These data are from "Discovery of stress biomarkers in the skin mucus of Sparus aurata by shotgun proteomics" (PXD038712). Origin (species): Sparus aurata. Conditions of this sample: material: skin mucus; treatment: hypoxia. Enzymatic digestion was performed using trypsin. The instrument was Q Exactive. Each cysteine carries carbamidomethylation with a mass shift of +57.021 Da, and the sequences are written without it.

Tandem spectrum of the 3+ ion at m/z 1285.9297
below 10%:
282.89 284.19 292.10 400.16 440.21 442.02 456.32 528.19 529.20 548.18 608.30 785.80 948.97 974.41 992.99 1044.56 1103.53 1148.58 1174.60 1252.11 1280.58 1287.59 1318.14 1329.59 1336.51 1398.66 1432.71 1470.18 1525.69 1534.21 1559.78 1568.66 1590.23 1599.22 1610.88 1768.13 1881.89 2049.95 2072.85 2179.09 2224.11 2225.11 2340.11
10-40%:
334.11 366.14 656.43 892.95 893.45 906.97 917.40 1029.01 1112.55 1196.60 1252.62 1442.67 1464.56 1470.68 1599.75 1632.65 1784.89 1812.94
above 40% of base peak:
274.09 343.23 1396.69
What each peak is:
  343.23 y3+
  1112.55 y20++
  893.45 y15++ iso1
  1196.60 y22++
  892.95 y15++
  1784.89 y15+
  1632.65 b15+
  917.40 b8+
  656.43 y6+
  1464.56 b13+
  1336.51 b12+
  456.32 y4+
  1590.23 y29-NH3++
  440.21 internal PAAAE
  992.99 y17++
  1252.11 y23-NH3++
  2225.11 y20+ iso1
  1044.56 y9+
  1559.78 y13+
  1525.69 y28-NH3++
  1318.14 y24++
  1470.18 y27++
  284.19 b3+
  1534.21 y28++
  974.41 b9+
  2224.11 y20+
Peptide: LGLSCEEQGSCDQPAPAAAEPQKEEEWSDSLIPVK, probability 0.90
PTMs: only the fixed ones; Formula: C163H255N43O61S2; Monoisotopic mass: 3854.7615 Da; Error: +1.5 ppm; Backbone bonds with an ion: 15 of 34; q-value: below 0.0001; Taxon: Sparus aurata